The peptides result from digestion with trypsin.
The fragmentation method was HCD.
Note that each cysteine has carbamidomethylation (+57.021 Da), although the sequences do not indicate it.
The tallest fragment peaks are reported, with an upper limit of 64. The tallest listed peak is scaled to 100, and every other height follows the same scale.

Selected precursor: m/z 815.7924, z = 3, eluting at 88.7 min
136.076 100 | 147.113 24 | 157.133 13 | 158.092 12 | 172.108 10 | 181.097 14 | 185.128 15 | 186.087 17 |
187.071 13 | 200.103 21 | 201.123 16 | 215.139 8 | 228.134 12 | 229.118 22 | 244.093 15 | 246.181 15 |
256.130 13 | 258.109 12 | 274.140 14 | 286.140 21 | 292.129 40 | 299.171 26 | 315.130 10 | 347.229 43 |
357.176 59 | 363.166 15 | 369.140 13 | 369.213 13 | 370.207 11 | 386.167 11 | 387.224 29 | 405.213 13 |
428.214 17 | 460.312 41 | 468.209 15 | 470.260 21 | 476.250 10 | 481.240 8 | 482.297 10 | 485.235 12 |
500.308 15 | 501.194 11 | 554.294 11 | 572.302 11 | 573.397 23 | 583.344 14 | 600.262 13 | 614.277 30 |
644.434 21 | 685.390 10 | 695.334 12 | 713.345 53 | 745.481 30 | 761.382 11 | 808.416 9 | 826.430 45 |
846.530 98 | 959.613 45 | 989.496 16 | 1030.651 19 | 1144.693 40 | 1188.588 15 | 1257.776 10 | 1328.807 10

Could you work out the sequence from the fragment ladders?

Charge 3+ and m/z 815.7924 put the neutral mass of the precursor at 2444.355 Da.

With water plus a proton (19.018) as the starting point, the y ladder from the C-terminus reads:
y1 147.113: +128.095 = K
y2 246.181: +99.068 = V
y3 347.229: +101.048 = T
y4 460.312: +113.083 = L/I
y5 573.397: +113.085 = L/I
y6 644.434: +71.037 = A
y7 745.481: +101.047 = T
y8 846.530: +101.049 = T
y9 959.613: +113.083 = L/I
y10 1030.651: +71.038 = A
y11 1144.693: +114.042 = N
y12 1257.776: +113.083 = L/I
y13 1328.807: +71.031 = A
What remains between the final y ion and the whole peptide (MH+)? 1116.56 = a stretch that the mass alone does not identify

b ions: N-terminus first, starting mass one proton (1.007):
b2 229.118: +228.111 = a gap consistent with D + L/I, or E + V, or M + P
b3 357.176: +128.058 = Q
b4 428.214: +71.038 = A
b5 485.235: +57.021 = G
b6 614.277: +129.042 = E
b7 713.345: +99.068 = V
b8 826.430: +113.085 = L/I
b9 989.496: +163.066 = Y
b11 1188.588: +199.092 = a gap consistent with A + Q

From b 989.496, y 1328.807 and the neutral mass: 128.07 = Q

Partial sequence: [228.111]QAGEVLYQALNALTTALLTVK. Any L could be I.

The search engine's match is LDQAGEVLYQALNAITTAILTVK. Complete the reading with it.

- LD: calculated 228.111, observed 228.111
The whole peptide comes to 2444.353 Da, against 2444.355 measured.

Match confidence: confident
Fragment annotation: 136.076 (imm Y), 846.530 (y8), 357.176 (b3), 713.345 (b7), 826.430 (b8), 959.613 (y9), 347.229 (y3), 460.312 (y4), 1144.693 (y11), 292.129 (internal YQ), 614.277 (b6), 745.481 (y7), 387.224 (internal AITT), 299.171 (internal ALN), 147.113 (y1), 573.397 (y5), 229.118 (b2), 644.434 (y6), 200.103 (internal QA), 286.140 (internal GEV), 1030.651 (y10), 428.214 (b4), 186.087 (internal NA), 989.496 (b9), 201.123 (a2), 244.093 (internal DQ), 363.166 (internal YQA), 246.181 (y2), 185.128 (internal AL), 1188.588 (b11), 468.209 (b5-NH3), 274.140 (internal TTA), 187.071 (internal GE), 157.133 (internal AL-CO), 256.130 (internal TTA-H2O), 405.213 (internal LYQ), 695.334 (b7-H2O), 258.109 (internal AGE), 228.134 (internal LN), 485.235 (b5), 158.092 (internal NA-CO), 386.167 (internal QAGE), 370.207 (internal ALNA), 1257.776 (y12), 315.130 (internal DQA), 476.250 (internal LYQA), 172.108 (internal QA-CO), 1328.807 (y13), 808.416 (b8-H2O), 215.139 (internal IT)